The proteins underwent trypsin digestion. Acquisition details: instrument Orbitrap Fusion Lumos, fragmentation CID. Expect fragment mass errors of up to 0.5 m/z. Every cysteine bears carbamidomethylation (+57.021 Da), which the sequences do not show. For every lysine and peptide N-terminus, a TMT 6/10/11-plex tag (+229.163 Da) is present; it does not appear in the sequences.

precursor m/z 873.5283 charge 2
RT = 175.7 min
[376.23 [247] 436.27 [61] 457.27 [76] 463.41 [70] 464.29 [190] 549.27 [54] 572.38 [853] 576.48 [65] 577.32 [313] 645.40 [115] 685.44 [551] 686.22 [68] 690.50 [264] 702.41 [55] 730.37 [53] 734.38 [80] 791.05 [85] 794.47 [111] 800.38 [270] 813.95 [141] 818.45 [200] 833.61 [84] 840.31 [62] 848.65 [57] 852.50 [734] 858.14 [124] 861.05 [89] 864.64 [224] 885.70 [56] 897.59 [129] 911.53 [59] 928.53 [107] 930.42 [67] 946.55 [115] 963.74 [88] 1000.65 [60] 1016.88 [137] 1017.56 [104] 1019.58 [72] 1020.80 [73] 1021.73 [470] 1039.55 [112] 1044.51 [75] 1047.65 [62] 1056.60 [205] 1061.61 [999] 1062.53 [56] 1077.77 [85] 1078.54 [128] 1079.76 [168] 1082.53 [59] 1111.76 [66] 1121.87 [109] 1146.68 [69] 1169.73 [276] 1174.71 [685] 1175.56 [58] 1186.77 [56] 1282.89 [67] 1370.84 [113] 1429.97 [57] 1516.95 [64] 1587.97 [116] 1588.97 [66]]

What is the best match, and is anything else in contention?
- SFIIQQDIPVK 99%

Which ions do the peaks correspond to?
y1+ +K at 376.23; y3+ +PV at 572.38; y4+ +I at 685.44; y6+ +QD at 928.53; y7+ +Q at 1056.60; y8+ +I at 1169.73; y9+ +I at 1282.89; y10+ +F at 1429.97; b2+ +SF at 464.29; b3+ +I at 577.32; b4+ +I at 690.50; b5+ +Q at 818.45; b6+ +Q at 946.55; b7+ +D at 1061.61; b8+ +I at 1174.71; b10+ +PV at 1370.84; y2-H2O+ at 457.27; y6-NH3+ at 911.53; y7-NH3+ at 1039.55; y8-H2O++ at 576.48; b7-NH3+ at 1044.51; a2+ at 436.27; a3+ at 549.27; a8+ at 1146.68; y5+ or b5-H2O+ at 800.38; p-H2O++ at 864.64; b7+ 13C at 1062.53; b8+ 13C at 1175.56